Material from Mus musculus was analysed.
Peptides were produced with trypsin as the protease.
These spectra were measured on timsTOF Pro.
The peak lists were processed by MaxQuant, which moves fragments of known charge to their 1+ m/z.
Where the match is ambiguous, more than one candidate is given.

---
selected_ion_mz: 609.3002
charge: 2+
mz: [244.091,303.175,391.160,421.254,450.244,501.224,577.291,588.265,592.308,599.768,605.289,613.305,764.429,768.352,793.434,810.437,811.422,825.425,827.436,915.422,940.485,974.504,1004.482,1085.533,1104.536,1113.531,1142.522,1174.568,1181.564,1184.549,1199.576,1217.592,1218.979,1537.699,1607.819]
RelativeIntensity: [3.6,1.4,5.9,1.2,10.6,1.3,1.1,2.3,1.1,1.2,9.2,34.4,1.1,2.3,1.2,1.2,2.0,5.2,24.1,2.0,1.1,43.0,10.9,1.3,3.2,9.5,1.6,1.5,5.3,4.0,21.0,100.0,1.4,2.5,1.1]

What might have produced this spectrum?
1. NEFK(hib)YFQR | 90%

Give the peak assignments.
244.091 b2, 303.175 y2, 391.160 b3, 450.244 y3, 577.291 a4, 588.265 b4-NH3, 605.289 b4, 613.305 y4, 768.352 b5, 827.436 y5, 915.422 b6, 974.504 y6, 1085.533 y7-H2O, 1217.592 precursor

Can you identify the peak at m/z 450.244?
Ion: y3. m/z: 450.244. Corresponds to the last 3 residues (FQR), charge 1+.

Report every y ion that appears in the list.
y2, y3, y4, y5 and y6.